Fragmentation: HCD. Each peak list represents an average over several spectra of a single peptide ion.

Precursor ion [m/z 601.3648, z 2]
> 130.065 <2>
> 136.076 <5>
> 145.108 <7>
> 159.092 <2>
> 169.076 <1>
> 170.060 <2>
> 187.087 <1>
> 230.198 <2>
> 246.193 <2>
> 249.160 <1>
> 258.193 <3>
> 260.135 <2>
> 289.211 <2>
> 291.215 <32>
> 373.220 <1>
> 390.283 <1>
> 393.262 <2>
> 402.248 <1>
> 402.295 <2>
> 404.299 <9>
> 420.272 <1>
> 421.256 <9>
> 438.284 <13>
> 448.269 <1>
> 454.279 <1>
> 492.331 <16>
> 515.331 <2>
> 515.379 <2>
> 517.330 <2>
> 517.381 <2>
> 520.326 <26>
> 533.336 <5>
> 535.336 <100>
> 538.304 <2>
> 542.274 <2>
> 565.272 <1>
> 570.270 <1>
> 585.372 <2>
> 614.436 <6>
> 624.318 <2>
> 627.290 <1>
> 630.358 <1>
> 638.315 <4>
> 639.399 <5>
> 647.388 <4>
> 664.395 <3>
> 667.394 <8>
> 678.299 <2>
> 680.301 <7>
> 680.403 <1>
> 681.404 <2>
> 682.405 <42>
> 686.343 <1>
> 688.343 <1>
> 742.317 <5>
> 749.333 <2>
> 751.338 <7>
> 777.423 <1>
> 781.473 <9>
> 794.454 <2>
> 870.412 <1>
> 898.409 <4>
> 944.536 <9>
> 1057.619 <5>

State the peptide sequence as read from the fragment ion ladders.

The precursor's neutral mass is 1200.715 Da, given m/z 601.3648 and charge 2+.

Beginning at water plus a proton (19.018), read the y ions from the C-terminus:
y1 291.215: +272.197 = K(+144.10)
y2 438.284: +147.069 = F
y3 535.336: +97.052 = P
y4 682.405: +147.069 = F
y5 781.473: +99.068 = V
y6 944.536: +163.063 = Y
Step from the last y ion to MH+: 257.19 = L/I with the terminal +144.10

b ions: N-terminus first, starting mass one proton (1.007):
b1 258.193: +257.186 = L/I with the terminal +144.10
b2 421.256: +163.063 = Y
b3 520.326: +99.070 = V
b4 667.394: +147.068 = F
Taking water and the last b ion from MH+ leaves 516.32 = an unread stretch

Assigned peptide [+144.1021]-LYVFPFK[+144.1021], theoretical mass 1200.715 Da. The ladders do not distinguish L from I.

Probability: 99%
Peak identities: 291.215 (y1 +K[+144.1021]) | 438.284 (y2 +F) | 535.336 (y3 +P) | 682.405 (y4 +F) | 781.473 (y5 +V) | 944.536 (y6 +Y) | 258.193 (b1 +[+144.1021]-L) | 421.256 (b2 +Y) | 520.326 (b3 +V) | 667.394 (b4 +F) | 420.272 (y2-H2O) | 517.330 (y3-H2O) | 664.395 (y4-H2O) | 230.198 (a1) | 393.262 (a2) | 492.331 (a3) | 639.399 (a4) | 136.076 (immonium Y) | 145.108 (whole tag)